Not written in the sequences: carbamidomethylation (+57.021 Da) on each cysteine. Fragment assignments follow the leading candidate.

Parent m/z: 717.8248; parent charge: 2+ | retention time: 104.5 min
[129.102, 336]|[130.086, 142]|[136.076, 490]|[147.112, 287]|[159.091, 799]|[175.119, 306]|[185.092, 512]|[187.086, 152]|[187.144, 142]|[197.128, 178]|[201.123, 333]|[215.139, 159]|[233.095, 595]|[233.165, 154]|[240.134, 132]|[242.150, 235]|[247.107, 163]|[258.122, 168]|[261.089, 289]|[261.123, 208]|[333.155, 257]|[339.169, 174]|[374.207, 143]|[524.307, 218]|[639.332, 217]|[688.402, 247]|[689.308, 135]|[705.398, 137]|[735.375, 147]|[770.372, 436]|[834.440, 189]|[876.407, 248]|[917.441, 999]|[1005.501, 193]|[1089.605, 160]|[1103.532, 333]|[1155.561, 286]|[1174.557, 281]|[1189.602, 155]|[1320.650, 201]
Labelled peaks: 147.112 = y1 +K, 524.307 = y4 +TYI, 639.332 = y5 +D, 770.372 = y6 +M, 917.441 = y7 +F, 1174.557 = y9 +AW, 261.089 = b2 +EM, 129.102 = y1-H2O, 130.086 = y1-NH3, 233.095 = a2, 258.122 = internal-AW, 136.076 = imm. Y, 159.091 = imm. W
Proposed sequence: EMAWFMDTYIK - 99%
Backbone bonds with an ion: 6 of 10
From protein: Glutamate dehydrogenase (g.30546, A0A1B6F7Z4)
Position in protein: 217-227
Observed mass: 1433.635 Da
Order taken from the database: E1-M2, A3-W4, T8-I10

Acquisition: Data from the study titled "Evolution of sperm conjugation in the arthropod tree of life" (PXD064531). Recorded for this sample: organism: Cuerna striata; material: spermatostyles (pooled from several males); extract: SDS-PAGE gel slice, in-gel tryptic digest; fraction: gel slice 3. Digested with trypsin. Instrument of acquisition: Orbitrap Fusion Lumos.